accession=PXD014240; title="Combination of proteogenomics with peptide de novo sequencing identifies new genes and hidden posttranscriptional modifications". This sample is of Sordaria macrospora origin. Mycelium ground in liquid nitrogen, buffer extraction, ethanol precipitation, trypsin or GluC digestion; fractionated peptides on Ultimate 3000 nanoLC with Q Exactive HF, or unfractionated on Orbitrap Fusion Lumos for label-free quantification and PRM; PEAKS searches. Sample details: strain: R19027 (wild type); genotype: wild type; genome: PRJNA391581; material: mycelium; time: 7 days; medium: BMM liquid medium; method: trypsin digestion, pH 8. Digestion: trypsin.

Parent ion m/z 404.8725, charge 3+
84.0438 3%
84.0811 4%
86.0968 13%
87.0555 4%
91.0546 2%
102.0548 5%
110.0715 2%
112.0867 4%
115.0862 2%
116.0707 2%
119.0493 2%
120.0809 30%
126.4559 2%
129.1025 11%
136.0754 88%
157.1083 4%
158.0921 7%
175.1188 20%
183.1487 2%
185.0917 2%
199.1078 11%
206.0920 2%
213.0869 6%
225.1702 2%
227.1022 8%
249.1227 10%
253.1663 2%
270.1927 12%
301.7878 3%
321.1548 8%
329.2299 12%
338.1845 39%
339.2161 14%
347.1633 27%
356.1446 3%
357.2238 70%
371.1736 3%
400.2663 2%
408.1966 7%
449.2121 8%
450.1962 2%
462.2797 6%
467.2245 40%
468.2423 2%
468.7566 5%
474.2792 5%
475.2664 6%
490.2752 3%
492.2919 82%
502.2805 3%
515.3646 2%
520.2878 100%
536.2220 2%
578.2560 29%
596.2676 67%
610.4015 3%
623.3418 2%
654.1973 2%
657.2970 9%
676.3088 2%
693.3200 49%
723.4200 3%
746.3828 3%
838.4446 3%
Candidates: {"RLSYPEEYR": "confident"}
Error: +1.8 ppm; Matched intensity: 83%; Backbone bonds with an ion: 7 of 8; Protein match: Uncharacterized protein (SMACR_04992, A0A8S8ZZE8); Location: 305-313; Organism: Sordaria macrospora; Order not fixed by the main ion series: R1-L2
Assigned peaks:
175.12: y1
338.18: y2
467.22: y3
596.27: y4
693.32: y5
347.16: y5(2+)
270.19: b2
357.22: b3
520.29: b4
746.38: b6
157.11: y1-H2O
158.09: y1-NH3
321.15: y2-NH3
449.21: y3-H2O
450.20: y3-NH3
578.26: y4-H2O
253.17: b2-NH3
339.22: b3-H2O
502.28: b4-H2O
329.23: a3
492.29: a4
199.11: int. PE-CO
227.10: int. PE
356.14: int. PEE
84.04: imm(E-H2O)
86.10: imm(L/I)
102.05: imm(E)
112.09: imm(R-NH3)
136.08: imm(Y)